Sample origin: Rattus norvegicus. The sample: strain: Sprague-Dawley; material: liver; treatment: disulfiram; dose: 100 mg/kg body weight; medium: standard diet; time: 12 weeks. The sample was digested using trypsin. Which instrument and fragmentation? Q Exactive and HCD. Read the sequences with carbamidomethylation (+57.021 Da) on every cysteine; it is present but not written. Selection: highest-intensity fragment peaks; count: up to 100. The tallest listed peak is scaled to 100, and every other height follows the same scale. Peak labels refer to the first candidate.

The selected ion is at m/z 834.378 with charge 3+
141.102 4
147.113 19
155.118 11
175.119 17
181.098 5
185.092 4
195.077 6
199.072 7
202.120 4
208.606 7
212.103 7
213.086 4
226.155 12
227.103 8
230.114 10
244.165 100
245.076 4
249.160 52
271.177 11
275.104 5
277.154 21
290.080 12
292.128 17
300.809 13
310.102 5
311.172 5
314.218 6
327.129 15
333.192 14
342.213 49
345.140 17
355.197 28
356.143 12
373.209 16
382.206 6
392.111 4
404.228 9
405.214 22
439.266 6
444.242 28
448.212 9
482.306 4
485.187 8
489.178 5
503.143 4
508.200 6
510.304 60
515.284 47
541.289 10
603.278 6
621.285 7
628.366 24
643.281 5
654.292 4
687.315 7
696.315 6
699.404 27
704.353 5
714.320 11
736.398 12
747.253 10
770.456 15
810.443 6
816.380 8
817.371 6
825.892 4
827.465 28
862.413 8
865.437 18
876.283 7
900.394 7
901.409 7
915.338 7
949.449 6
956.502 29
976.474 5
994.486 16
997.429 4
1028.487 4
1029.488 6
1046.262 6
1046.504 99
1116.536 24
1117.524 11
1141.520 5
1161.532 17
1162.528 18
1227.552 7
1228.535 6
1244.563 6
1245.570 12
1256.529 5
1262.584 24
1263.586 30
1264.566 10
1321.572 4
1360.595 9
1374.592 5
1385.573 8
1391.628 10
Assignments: {"y1": 147.113, "y2": 244.165, "y3": 373.209, "y4": 444.242, "y5": 515.284, "y6": 628.366, "y7": 699.404, "y8": 827.465, "y9": 956.502, "y10": 1116.536, "y11": 1245.570, "y12": 1360.595, "b3": 271.177, "b4": 342.213, "b5": 439.266, "b6": 510.304, "b8": 736.398, "b9": 865.437, "b10": 994.486, "b11": 1141.520, "b12": 1256.529, "b13": 1385.573, "y2-18": 226.155, "y3-18": 355.197, "y8-17": 810.443, "y11-18": 1227.552, "y11-17": 1228.535, "b10-18": 976.474, "a4": 314.218, "a6": 482.306, "int(PE)": 227.103, "int(DE)": 245.076, "int(EC)": 290.080, "int(AAAP)": 311.172, "int(PEE)": 356.143, "int(EM(ox)D)": 392.111, "int(PEEE)": 485.187, "int(CEQA)": 489.178, "int(PEEEM(ox)D)": 747.253}
Likeliest peptide: KAAAPAPEEEM(ox)DECEQALAAEPK
Conf.: 0.99
Molecular formula: C103H165N27O41S2 | Order not fixed by the main ion series: K1-A3, P7-E8